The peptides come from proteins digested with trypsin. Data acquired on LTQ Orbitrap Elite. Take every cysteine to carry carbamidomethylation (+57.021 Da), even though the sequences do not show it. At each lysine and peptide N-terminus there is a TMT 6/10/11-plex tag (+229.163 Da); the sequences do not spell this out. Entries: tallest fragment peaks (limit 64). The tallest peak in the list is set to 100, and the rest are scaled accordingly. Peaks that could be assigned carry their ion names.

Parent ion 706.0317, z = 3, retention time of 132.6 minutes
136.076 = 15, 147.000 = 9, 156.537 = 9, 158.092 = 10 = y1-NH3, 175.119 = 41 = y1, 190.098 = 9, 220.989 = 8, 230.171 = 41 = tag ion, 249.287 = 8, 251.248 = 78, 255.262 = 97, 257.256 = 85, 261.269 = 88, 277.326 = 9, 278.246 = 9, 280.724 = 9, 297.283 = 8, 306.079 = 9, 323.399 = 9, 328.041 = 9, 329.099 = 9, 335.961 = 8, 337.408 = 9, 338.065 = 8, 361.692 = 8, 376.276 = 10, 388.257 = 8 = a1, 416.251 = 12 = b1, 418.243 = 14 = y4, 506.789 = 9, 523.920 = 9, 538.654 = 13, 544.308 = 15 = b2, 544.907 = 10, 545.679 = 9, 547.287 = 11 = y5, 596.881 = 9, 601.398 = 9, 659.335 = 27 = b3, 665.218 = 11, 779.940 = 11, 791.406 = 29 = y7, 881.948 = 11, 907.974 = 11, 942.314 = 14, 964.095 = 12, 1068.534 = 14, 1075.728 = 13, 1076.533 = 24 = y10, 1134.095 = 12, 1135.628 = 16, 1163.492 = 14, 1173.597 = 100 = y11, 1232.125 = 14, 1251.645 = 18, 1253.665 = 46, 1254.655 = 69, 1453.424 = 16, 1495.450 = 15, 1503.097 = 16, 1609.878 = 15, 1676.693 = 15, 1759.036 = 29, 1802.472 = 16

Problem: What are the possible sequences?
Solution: WQDQRPGLDMIEGSVR 99%

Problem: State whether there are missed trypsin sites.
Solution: Zero missed sites.

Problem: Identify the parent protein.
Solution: VWFD domain-containing protein (MGAL_10B075027, A0A8B6DL53), residues 320 to 335.